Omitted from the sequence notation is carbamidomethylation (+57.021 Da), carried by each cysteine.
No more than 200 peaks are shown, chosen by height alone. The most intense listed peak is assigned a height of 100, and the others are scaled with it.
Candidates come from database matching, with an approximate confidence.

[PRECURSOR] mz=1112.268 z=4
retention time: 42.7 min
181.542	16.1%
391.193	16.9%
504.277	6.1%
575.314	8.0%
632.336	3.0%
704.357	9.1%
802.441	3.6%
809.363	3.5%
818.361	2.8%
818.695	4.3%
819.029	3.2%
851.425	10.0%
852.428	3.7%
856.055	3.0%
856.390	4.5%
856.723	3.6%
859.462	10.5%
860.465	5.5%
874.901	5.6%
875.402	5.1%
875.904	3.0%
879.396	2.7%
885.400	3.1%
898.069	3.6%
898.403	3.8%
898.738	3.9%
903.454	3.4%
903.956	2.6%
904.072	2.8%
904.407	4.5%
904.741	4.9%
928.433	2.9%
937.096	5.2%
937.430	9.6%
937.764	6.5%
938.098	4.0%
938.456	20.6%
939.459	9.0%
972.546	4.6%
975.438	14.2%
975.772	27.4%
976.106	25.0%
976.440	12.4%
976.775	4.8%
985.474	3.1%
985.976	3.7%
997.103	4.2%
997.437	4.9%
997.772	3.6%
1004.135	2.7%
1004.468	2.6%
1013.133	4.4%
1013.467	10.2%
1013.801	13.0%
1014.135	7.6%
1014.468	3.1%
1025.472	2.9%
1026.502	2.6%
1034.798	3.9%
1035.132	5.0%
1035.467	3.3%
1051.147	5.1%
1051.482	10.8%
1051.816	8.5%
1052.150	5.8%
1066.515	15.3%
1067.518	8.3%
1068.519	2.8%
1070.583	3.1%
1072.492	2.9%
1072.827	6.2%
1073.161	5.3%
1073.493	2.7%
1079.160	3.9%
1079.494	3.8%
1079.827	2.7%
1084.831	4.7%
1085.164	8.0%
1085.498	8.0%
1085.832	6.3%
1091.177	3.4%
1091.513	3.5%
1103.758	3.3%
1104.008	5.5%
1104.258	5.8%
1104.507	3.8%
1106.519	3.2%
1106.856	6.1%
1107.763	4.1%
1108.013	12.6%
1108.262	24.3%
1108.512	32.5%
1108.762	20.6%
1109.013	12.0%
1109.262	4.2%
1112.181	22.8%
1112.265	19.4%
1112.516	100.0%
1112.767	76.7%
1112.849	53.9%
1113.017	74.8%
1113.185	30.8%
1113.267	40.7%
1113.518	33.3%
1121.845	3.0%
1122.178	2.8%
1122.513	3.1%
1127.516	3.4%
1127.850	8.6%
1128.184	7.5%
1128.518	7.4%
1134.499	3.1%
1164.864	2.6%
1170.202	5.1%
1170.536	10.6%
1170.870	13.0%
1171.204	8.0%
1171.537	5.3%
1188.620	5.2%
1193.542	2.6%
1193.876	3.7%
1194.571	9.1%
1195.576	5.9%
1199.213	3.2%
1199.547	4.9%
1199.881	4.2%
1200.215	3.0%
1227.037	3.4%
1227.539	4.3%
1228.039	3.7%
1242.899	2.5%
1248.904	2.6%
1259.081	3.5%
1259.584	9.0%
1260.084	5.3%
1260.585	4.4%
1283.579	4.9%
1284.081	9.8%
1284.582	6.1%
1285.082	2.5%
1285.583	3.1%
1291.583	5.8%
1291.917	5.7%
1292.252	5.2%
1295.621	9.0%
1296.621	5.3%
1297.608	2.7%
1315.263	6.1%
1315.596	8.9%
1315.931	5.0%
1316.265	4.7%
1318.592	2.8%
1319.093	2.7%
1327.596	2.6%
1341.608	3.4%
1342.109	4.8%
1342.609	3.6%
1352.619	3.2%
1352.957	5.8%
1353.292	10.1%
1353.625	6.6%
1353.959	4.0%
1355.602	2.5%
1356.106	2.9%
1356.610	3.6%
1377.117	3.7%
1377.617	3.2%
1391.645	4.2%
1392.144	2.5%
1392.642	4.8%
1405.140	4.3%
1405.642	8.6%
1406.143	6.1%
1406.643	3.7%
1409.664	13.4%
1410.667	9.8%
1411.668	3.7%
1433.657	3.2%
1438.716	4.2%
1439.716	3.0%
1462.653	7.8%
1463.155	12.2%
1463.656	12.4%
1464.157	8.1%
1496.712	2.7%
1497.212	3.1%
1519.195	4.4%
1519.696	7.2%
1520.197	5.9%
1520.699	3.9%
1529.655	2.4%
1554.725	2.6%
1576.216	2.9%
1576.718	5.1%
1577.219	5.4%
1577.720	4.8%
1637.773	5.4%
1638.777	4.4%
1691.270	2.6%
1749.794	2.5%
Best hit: (pyro)-QTGRPEMVVGWYHSHPGFGCWLSGVDINTQQSFEALSER
Estimated confidence: strong, 90%
Also possible: nothing close
Elemental formula: C197H285N55O60S2; Share of listed intensity explained: 50%; Bonds covered: 17 of 38; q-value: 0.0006; Protein's organism: Homo sapiens; Precursor neutral mass: 4445.043 Da; Order not shown by the fragments: Q1-H15, P16-F18, G19-W21, S23-G24, S37-R39
Identified fragments:
391.193  y3
504.277  y4
575.314  y5
704.357  y6
851.425  y7
938.456  y8
1066.515  y9
1194.571  y10
1295.621  y11
1409.664  y12
1637.773  y14
874.901  b15^2+
1025.472  b18^2+
1227.037  b21^2+
818.361  b21^3+
1283.579  b22^2+
856.055  b22^3+
1355.602  b24^2+
904.072  b24^3+
1405.140  b25^2+
937.096  b25^3+
1462.653  b26^2+
975.438  b26^3+
1519.195  b27^2+
1013.133  b27^3+
1576.216  b28^2+
1051.147  b28^3+
1084.831  b29^3+
1127.516  b30^3+
1170.202  b31^3+
1199.213  b32^3+
1352.619  b36^3+
1391.645  y12-18
1392.642  y12-17
1318.592  b23-17^2+
1107.763  precursor-18^4+
1108.013  precursor-17^4+
1112.265  precursor^4+
818.695  b21^3+ isotope
819.029  b21^3+ 2nd isotope
852.428  y7 isotope
856.390  b22^3+ isotope
856.723  b22^3+ 2nd isotope
875.402  b15^2+ isotope
875.904  b15^2+ 2nd isotope
904.407  b24^3+ isotope
904.741  b24^3+ 2nd isotope
937.430  b25^3+ isotope
937.764  b25^3+ 2nd isotope
938.098  b25^3+ 3rd isotope
939.459  y8 isotope
975.772  b26^3+ isotope
976.106  b26^3+ 2nd isotope
976.440  b26^3+ 3rd isotope
1013.467  b27^3+ isotope
1013.801  b27^3+ 2nd isotope
1014.135  b27^3+ 3rd isotope
1051.482  b28^3+ isotope
1051.816  b28^3+ 2nd isotope
1052.150  b28^3+ 3rd isotope
1067.518  y9 isotope
1068.519  y9 2nd isotope
1085.164  b29^3+ isotope
1085.498  b29^3+ 2nd isotope
1085.832  b29^3+ 3rd isotope
1108.262  precursor-17^4+ isotope
1108.512  precursor-17^4+ 2nd isotope
1108.762  precursor-17^4+ 3rd isotope
1127.850  b30^3+ isotope
1128.184  b30^3+ 2nd isotope
1128.518  b30^3+ 3rd isotope
1170.536  b31^3+ isotope
1170.870  b31^3+ 2nd isotope
1171.204  b31^3+ 3rd isotope
1195.576  y10 isotope
1199.547  b32^3+ isotope
1199.881  b32^3+ 2nd isotope
1200.215  b32^3+ 3rd isotope
1227.539  b21^2+ isotope
1228.039  b21^2+ 2nd isotope
1284.081  b22^2+ isotope
1284.582  b22^2+ 2nd isotope
1285.082  b22^2+ 3rd isotope
1296.621  y11 isotope
1319.093  b23-17^2+ isotope
1352.957  b36^3+ isotope
1353.292  b36^3+ 2nd isotope
1353.625  b36^3+ 3rd isotope
1356.106  b24^2+ isotope
1356.610  b24^2+ 2nd isotope
1405.642  b25^2+ isotope
1406.143  b25^2+ 2nd isotope
1406.643  b25^2+ 3rd isotope
1410.667  y12 isotope
1411.668  y12 2nd isotope
1463.155  b26^2+ isotope
1463.656  b26^2+ 2nd isotope
1464.157  b26^2+ 3rd isotope
1519.696  b27^2+ isotope
1520.197  b27^2+ 2nd isotope
1520.699  b27^2+ 3rd isotope
1576.718  b28^2+ isotope
1577.219  b28^2+ 2nd isotope
1577.720  b28^2+ 3rd isotope
1638.777  y14 isotope

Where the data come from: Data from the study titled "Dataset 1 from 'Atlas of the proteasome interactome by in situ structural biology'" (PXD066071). The sample was taken from Homo sapiens. Protease for the digest: trypsin. Spectra were acquired on Orbitrap Eclipse.